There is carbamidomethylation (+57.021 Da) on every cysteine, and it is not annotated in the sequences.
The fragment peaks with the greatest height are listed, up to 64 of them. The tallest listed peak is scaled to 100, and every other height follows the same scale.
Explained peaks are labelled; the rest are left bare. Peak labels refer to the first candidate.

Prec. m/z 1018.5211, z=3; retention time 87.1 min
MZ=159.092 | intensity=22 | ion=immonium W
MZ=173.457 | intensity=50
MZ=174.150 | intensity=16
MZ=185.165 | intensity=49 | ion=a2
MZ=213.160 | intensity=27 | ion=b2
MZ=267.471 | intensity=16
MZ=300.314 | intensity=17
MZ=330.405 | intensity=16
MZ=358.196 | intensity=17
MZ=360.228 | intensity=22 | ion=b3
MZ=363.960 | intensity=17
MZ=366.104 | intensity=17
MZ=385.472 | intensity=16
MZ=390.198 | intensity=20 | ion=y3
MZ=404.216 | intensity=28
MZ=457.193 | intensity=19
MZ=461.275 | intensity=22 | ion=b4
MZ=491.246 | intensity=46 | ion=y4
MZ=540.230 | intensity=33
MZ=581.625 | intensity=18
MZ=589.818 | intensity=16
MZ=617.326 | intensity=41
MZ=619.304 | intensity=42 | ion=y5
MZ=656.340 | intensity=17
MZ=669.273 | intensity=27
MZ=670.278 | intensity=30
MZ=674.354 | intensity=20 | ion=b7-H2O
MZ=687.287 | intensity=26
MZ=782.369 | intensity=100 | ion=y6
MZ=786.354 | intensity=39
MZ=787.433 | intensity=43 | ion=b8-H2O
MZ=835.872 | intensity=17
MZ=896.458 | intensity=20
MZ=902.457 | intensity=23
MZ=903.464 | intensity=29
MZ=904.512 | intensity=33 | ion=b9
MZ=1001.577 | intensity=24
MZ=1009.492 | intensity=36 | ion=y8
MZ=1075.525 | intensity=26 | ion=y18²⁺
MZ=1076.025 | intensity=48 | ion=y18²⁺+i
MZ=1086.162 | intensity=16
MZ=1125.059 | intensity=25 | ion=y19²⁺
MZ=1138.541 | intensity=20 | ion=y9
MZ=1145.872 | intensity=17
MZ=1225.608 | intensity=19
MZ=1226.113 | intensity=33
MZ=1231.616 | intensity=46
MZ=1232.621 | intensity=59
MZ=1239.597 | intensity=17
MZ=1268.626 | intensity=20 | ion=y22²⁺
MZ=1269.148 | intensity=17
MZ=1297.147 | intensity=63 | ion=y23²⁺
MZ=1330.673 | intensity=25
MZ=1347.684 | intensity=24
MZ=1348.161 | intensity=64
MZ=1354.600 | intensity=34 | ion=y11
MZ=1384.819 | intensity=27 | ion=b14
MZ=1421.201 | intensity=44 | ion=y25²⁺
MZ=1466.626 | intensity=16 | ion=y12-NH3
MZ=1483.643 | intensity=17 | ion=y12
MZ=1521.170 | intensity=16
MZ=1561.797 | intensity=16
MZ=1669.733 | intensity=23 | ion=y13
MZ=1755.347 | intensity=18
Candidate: LVFTGSSLVGKPVVWEDTENIYQTNEK
ID confidence: very strong, 99%
Competing matches: none found
Mods: none; Elemental formula: C138H213N33O45; Calculated mass: 3052.5393 Da; Intensity explained: 46%; Backbone bonds with an ion: 15 of 26; Taxon: Dehalococcoides mccartyi; Residues the ladder does not order: L1-V2, S6-L8, G10-V14, D17-T18, N20-I21, N25-K27

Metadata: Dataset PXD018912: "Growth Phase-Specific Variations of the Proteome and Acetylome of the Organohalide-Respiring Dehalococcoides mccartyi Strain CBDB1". Taxon: Dehalococcoides mccartyi CBDB1. Enzyme: trypsin.